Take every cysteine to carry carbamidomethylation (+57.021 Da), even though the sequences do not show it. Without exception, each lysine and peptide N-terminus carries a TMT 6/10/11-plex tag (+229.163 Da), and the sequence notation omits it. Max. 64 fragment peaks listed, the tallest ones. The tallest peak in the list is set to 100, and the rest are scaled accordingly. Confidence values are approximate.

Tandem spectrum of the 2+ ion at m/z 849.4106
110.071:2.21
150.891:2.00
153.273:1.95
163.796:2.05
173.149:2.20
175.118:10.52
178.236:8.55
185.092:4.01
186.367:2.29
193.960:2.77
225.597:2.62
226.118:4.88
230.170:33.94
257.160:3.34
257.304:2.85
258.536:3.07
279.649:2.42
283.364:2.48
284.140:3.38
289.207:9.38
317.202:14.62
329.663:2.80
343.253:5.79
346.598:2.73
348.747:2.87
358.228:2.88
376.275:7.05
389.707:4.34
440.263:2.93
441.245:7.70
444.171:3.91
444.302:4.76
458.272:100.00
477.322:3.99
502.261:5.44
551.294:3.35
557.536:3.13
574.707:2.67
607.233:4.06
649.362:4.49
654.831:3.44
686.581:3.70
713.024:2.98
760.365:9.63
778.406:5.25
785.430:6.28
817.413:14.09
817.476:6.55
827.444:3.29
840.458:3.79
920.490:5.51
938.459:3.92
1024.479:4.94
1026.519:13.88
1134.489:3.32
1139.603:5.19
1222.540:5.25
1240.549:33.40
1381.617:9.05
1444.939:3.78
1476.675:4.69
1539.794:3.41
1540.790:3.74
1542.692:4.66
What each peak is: {"y1 +R": 175.12, "y4 +PSV": 458.27, "y8": 938.46, "y11 +PWC": 1381.62, "b1 +S": 317.20, "b4 +PWC": 760.37, "b6 +YT": 1024.48, "b8 +TD": 1240.55, "y2-NH3": 257.16, "y4-H2O": 440.26, "y4-NH3": 441.25, "b8-H2O": 1222.54, "a1": 289.21, "internal PS": 185.09, "internal PW": 284.14, "internal PWC": 444.17, "internal PWCY": 607.23, "intact tag": 230.17}
Peptide call: SPWCYTTDPSVR
ID confidence: 0.70
Measured neutral mass: 1696.807 Da

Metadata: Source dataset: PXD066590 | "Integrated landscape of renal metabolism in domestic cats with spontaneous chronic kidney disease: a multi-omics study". The origin of the sample is Felis catus. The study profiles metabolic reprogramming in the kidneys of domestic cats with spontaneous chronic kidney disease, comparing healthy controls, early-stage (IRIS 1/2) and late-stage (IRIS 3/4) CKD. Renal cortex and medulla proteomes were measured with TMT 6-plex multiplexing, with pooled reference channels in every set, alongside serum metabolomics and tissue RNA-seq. Conditions of this sample: material: kidney medulla. Proteins were digested with trypsin. Run on Orbitrap Fusion Lumos.